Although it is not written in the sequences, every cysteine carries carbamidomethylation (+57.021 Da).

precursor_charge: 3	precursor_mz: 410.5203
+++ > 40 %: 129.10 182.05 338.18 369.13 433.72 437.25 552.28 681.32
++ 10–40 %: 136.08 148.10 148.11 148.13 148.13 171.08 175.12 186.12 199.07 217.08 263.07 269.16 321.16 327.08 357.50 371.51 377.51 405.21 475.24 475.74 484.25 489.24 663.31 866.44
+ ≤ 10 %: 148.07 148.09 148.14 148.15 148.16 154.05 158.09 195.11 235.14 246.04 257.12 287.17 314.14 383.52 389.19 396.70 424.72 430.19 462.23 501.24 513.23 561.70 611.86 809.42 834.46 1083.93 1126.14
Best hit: DM[+15.9949]TGKEDVYR
How sure: very strong
Chemical formula: C50H80N14O20S; Bonds covered: 8 of 9; From protein: Coatomer subunit gamma-2 (COPG2, Q9UBF2); Organism: Homo sapiens; Measured neutral mass: 1228.539 Da; Order taken from the database: D1-M2
Annotated peaks: 136.08 [Y immonium] | 158.09 [y1-NH3] | 175.12 [y1] | 186.12 [GK internal] | 199.07 [b2-CH4SO] | 263.07 [b2] | 269.16 [TGK-H2O internal] | 287.17 [TGK internal] | 321.16 [y2-NH3] | 338.18 [y2] | 389.19 [prec-CH4SO(3+)] | 396.70 [y6-NH3(2+)] | 405.21 [y6(2+)] | 424.72 [y7-H2O(2+)] | 430.19 [GKED internal] | 433.72 [y7(2+)] | 437.25 [y3] | 475.24 [y8-H2O(2+)] | 475.74 [y8-H2O(2+)+i] | 484.25 [y8(2+)] | 552.28 [y4] | 663.31 [y5-H2O] | 681.32 [y5] | 809.42 [y6] | 866.44 [y7]

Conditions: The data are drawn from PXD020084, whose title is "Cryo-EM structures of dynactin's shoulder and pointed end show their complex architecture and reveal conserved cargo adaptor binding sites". Taxon: Homo sapiens. Experimental condition: run type: fraction series; material: purified dynactin complex from brain; treatment: BS3 crosslinking; dose: 1.5 mM BS3; time: 2 hours crosslinking at 4 °C; extract: strong cation exchange crosslink enrichment; fraction: SCX fractions 16-17. Digestion enzyme: trypsin. Mass spectrometer: Orbitrap Fusion Lumos.